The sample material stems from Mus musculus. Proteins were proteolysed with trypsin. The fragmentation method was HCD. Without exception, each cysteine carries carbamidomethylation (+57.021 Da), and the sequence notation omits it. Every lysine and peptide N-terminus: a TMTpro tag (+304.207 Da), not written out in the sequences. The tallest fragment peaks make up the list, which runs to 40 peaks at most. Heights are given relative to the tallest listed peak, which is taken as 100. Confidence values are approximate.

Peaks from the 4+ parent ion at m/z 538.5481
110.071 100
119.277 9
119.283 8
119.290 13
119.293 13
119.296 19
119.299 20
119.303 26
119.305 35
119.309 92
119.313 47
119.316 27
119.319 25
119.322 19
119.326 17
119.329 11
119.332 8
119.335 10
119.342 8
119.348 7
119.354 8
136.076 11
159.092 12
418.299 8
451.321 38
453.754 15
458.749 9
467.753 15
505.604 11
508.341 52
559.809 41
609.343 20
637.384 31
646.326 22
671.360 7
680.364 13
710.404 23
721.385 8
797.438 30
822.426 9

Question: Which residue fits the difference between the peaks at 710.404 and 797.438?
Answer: With a residue mass of 87.032, serine (S) matches the gap of 87.034.

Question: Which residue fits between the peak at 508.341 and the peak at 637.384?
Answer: They sit 129.043 apart, and that matches glutamate (E) (residue mass 129.043).

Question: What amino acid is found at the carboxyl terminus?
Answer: Residue: lysine (K).

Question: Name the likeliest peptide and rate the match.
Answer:
  IYESHVGISSHEGK [99%]

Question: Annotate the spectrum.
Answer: 451.321 is y1; 508.341 is y2; 637.384 is y3; 559.809 is y8^2+; 609.343 is y9^2+; 721.385 is y11^2+; 418.299 is b1; 710.404 is b3; 797.438 is b4; 467.753 is b5^2+; 505.604 is b11^3+; 822.426 is b12^2+; 458.749 is b5-H2O^2+; 680.364 is b10-H2O^2+; 110.071 is imm(H); 136.076 is imm(Y)

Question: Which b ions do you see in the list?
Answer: b1, b3, b4, b5, b11 and b12.

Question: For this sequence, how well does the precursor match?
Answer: Theory gives m/z 538.5477; the error is then +0.7 ppm.